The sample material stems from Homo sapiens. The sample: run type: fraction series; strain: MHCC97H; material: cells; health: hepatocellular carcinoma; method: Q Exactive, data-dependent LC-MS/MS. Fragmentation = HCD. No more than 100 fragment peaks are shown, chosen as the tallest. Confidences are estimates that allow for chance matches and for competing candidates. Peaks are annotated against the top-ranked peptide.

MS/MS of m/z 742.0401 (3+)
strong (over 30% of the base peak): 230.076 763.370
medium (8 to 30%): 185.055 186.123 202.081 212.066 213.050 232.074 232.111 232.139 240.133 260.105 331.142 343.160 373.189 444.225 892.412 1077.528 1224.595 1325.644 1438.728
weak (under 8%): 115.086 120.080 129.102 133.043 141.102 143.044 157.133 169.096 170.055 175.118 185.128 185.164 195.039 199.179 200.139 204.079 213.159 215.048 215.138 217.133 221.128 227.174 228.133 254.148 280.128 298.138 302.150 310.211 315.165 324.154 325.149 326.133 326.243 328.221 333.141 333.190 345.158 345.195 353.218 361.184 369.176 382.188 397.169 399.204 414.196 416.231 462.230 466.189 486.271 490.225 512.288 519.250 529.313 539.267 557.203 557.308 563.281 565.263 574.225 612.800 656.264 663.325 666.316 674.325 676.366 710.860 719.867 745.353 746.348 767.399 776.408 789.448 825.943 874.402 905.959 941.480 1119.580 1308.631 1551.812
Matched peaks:
mz,ion
120.080,Imm-F
133.043,Imm-C(cam)
157.133,internal IA-CO
185.128,internal IA
185.164,internal VI-CO
199.179,internal IL-CO
200.139,internal NI-CO
202.081,a2
204.079,internal AC[+57.0215]-CO
212.066,b2-H2O
213.050,b2-NH3
213.159,internal VI
215.138,internal LT
227.174,internal IL
228.133,internal NI
230.076,b2
232.074,internal AC[+57.0215]
232.111,internal C[+57.0215]V-CO
232.139,y2
260.105,internal C[+57.0215]V
280.128,y6-NH3++
302.150,internal PFG
310.211,internal ILT-H2O
315.165,a3
325.149,b3-H2O
326.133,b3-NH3
326.243,internal VIL
328.221,internal ILT
331.142,internal AC[+57.0215]V
343.160,b3
345.158,internal IAC[+57.0215]
373.189,internal C[+57.0215]VI
397.169,b4-NH3
414.196,b4
444.225,internal IAC[+57.0215]V
486.271,internal C[+57.0215]VIL
519.250,y5
539.267,y10++
557.203,b5-NH3
574.225,b5
612.800,y11++
656.264,b6-NH3
663.325,y12++
710.860,y13-H2O++
719.867,y13++
767.399,y14-H2O++
776.408,y14++
825.943,y15++
905.959,y16++
941.480,y17++
1077.528,y10
1224.595,y11
1325.644,y12
1438.728,y13
1551.812,y14
First choice: DNIAC[+57.0215]VILTFKEPFGTEGRG
Reliability: almost certain
Alternative assignments: none in contention
Chemical formula: C98H154N26O31S; Error: -0.4 ppm; Species: Homo sapiens; Neutral mass: 2223.098 Da; Stretches of unproven order: D1-N2, K11-G15, T16-G18, R19-G20